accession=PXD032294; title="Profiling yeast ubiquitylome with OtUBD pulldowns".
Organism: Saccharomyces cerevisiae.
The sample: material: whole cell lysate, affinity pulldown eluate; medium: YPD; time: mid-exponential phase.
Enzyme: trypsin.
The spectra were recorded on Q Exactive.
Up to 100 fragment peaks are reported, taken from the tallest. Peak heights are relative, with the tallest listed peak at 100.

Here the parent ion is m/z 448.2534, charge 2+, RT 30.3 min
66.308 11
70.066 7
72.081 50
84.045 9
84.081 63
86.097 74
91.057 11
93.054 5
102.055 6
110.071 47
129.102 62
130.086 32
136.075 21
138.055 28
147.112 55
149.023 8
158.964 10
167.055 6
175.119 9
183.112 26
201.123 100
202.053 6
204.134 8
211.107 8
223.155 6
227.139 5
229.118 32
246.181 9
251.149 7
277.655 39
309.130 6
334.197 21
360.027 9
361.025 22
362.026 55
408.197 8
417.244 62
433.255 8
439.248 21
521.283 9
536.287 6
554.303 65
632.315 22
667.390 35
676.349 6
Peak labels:
| m/z | ion |
|---|---|
| 72.081 | immonium V |
| 84.045 | immonium E-H2O |
| 84.081 | immonium K-NH3 |
| 86.097 | immonium L/I |
| 102.055 | a1 |
| 110.071 | immonium H |
| 129.102 | y1-H2O |
| 130.086 | y1-NH3 |
| 147.112 | y1 |
| 201.123 | a2 |
| 211.107 | b2-H2O |
| 223.155 | internal LH-CO |
| 229.118 | b2 |
| 246.181 | y2 |
| 251.149 | internal LH |
| 277.655 | y5 2+ |
| 309.130 | internal HGN |
| 334.197 | y6 2+ |
| 408.197 | internal HGNV |
| 417.244 | y4 |
| 439.248 | precursor-H2O 2+ |
| 536.287 | b5 |
| 554.303 | y5 |
| 632.315 | b6-H2O |
| 667.390 | y6 |
Best hit: EVLHGNVK - 99%
Modifications: none
Formula: C39H66N12O12
Calculated monoisotopic mass: 894.4923 Da
Mass error: -0.1 ppm
Matched intensity: 76%
Bonds covered: 6 of 7
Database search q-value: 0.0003
Species: Saccharomyces cerevisiae
Residues the ladder does not order: E1-V2